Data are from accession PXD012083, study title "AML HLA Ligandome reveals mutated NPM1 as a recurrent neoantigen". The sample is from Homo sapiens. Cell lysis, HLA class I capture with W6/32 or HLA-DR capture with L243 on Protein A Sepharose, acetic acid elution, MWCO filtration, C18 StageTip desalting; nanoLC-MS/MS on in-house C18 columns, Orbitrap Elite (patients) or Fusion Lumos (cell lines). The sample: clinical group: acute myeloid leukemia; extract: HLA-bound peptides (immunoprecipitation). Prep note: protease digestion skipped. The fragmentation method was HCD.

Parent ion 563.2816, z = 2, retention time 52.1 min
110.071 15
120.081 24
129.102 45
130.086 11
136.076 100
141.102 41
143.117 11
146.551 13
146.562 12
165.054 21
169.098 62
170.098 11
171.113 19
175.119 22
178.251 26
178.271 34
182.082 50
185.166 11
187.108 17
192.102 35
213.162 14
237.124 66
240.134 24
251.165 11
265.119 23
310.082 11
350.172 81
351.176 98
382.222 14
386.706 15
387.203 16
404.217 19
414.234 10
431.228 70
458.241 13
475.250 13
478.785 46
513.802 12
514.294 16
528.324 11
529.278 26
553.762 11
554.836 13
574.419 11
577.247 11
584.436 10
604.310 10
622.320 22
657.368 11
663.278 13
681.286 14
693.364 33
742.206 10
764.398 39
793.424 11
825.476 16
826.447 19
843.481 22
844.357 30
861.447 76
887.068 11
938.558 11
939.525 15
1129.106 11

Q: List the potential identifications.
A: YTPAAFAAKDA
Confidence: secure
Alternatives: none found

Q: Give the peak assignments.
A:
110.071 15 ?
120.081 24 immonium F
129.102 45 ?
130.086 11 ?
136.076 100 immonium Y
141.102 41 ?
143.117 11 ?
146.551 13 ?
146.562 12 ?
165.054 21 ?
169.098 62 ?
170.098 11 ?
171.113 19 ?
175.119 22 ?
178.251 26 ?
178.271 34 ?
182.082 50 ?
185.166 11 ?
187.108 17 ?
192.102 35 ?
213.162 14 ?
237.124 66 a2
240.134 24 internal PAA
251.165 11 ?
265.119 23 b2
310.082 11 ?
350.172 81 ?
351.176 98 ?
382.222 14 ?
386.706 15 ?
387.203 16 internal PAAF
404.217 19 y4
414.234 10 ?
431.228 70 y9²⁺
458.241 13 internal PAAFA
475.250 13 y5
478.785 46 ?
513.802 12 ?
514.294 16 ?
528.324 11 ?
529.278 26 internal PAAFAA
553.762 11 ?
554.836 13 ?
574.419 11 ?
577.247 11 ?
584.436 10 ?
604.310 10 y6-H2O
622.320 22 y6
657.368 11 ?
663.278 13 ?
681.286 14 ?
693.364 33 y7
742.206 10 ?
764.398 39 y8
793.424 11 ?
825.476 16 ?
826.447 19 ?
843.481 22 ?
844.357 30 ?
861.447 76 y9
887.068 11 ?
938.558 11 ?
939.525 15 ?
1129.106 11 ?

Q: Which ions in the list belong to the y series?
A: y4, y5, y6, y7, y8 and y9.

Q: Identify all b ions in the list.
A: b2.

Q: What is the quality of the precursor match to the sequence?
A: Compared with the calculated m/z (563.2824), the error amounts to -1.4 ppm.